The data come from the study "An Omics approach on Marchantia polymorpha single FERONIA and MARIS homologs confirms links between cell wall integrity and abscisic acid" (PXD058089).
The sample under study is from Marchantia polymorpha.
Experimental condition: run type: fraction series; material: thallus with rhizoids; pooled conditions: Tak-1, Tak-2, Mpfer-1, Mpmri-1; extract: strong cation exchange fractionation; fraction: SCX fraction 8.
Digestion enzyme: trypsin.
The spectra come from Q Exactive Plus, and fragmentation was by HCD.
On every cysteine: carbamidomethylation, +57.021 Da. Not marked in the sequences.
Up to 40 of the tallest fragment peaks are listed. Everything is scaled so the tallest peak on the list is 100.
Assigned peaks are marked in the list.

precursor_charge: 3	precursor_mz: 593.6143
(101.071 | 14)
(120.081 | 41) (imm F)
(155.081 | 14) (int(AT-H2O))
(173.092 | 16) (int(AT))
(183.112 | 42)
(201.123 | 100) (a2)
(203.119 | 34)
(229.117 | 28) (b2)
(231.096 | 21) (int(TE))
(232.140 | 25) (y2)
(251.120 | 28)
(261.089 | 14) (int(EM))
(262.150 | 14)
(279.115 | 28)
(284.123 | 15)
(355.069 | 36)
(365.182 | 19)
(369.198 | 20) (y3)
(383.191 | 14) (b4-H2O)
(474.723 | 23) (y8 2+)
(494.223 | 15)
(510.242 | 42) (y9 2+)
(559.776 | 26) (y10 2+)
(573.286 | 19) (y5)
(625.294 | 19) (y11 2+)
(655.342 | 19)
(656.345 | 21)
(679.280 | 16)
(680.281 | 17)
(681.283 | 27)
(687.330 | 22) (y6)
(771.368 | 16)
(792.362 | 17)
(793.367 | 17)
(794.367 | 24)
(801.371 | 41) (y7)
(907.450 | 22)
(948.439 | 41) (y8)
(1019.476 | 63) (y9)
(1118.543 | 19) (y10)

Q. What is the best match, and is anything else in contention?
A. EVATEMVAFNNGFHGR, 0.99

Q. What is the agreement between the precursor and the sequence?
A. Using the theoretical m/z of 593.6141, one obtains an error of +0.3 ppm.

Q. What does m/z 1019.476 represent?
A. Identity of m/z 1019.476: y9 - the last 9 residues (AFNNGFHGR), charge 1+.